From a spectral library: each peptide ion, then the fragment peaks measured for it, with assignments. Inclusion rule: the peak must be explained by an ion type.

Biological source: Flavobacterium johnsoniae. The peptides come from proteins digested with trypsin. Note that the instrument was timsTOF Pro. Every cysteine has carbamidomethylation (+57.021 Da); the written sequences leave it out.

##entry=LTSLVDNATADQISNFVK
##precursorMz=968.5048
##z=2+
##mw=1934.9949
Peak m/z	rel. int.	Ion
284.163	59	b_3-H2O
393.245	73	y_3
397.244	41	b_4-H2O
400.185	49	internal VDNA
401.239	70	internal TSLV
415.256	160	b_4
486.329	63	a_5
490.259	27	y_4-NH3
496.319	39	b_5-H2O
514.324	218	b_5
594.326	312	y_5
611.339	27	b_6-H2O
629.355	64	b_6
707.407	109	y_6
725.386	37	b_7-H2O
743.383	43	b_7
796.413	30	b_8-H2O
817.930	26	y_15²⁺
835.468	55	y_7
836.471	59	y_7 isotope
852.447	37	y_16-H2O²⁺
861.442	199	y_16²⁺
898.449	25	b_9-NH3
911.954	30	y_17²⁺
950.506	82	y_8
1021.534	186	y_9
1101.537	38	b_11
1122.565	126	y_10
1193.628	61	y_11
1229.610	29	b_12
1342.677	29	b_13
1405.641	32	y_13-NH3
1422.683	27	y_13
1936.005	999	precursor
Estimated confidence: 99%

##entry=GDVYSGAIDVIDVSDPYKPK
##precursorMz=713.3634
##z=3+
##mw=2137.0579
Peak m/z	rel. int.	Ion
216.098	21	internal SGA
244.129	21	a_3
244.164	110	y_2
251.101	26	internal YS
261.123	37	internal PY
263.138	18	internal VY
272.122	173	b_3
300.156	32	internal AID
302.136	18	internal DVS
308.126	68	internal YSG
328.186	39	internal IDV
379.163	44	internal YSGA
389.219	135	internal PYK
407.193	83	a_4
435.189	50	b_4
463.183	24	internal SDPY
494.223	20	a_5
504.208	42	b_5-H2O
522.220	22	b_5
632.377	457	y_5
744.904	38	y_13²⁺
745.408	55	y_13²⁺ isotope
747.404	44	y_6
834.435	208	y_7
878.384	26	b_9
924.977	29	y_17-H2O²⁺
933.505	55	y_8
959.448	23	b_10-H2O
1048.533	350	y_9
1161.618	267	y_10
1375.716	162	y_12
1598.838	26	y_15-H2O
1616.856	387	y_15
1685.868	38	y_16-H2O
1703.887	999	y_16
1866.954	945	y_17
1948.007	93	y_18-H2O
1966.015	91	y_18
2063.015	50	y_19-H2O
Estimated confidence: 99%

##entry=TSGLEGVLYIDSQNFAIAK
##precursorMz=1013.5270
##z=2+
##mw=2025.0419
Peak m/z	rel. int.	Ion
228.095	232	b_3-H2O
402.272	325	y_4
488.238	64	b_5
527.248	82	b_6-H2O
545.267	30	b_6
549.335	134	y_5
616.331	336	a_7
626.321	213	b_7-H2O
644.330	652	b_7
739.402	186	b_8-H2O
757.403	547	b_8
902.452	211	b_9-H2O
920.476	107	b_9
993.499	999	y_9
1005.033	397	precursor-NH3²⁺
1106.587	490	y_10
1148.589	123	b_11
1235.636	89	b_12
1269.637	229	y_11
1382.733	279	y_12
1667.876	54	y_15
Estimated confidence: 99%

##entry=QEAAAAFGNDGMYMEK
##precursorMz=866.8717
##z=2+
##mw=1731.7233
Peak m/z	rel. int.	Ion
258.105	213	b_2
312.116	191	b_3-NH3
329.149	447	b_3
434.167	135	internal FGND
454.189	878	b_5-NH3
471.217	778	b_5
525.225	239	b_6-NH3
542.265	239	b_6
570.256	500	y_4
746.344	161	b_8
758.323	148	y_6
873.342	243	y_7
987.391	135	y_8
1044.413	187	y_9
1191.464	630	y_10
1262.511	999	y_11
1404.573	178	y_13
1457.603	139	b_14
Estimated confidence: 99%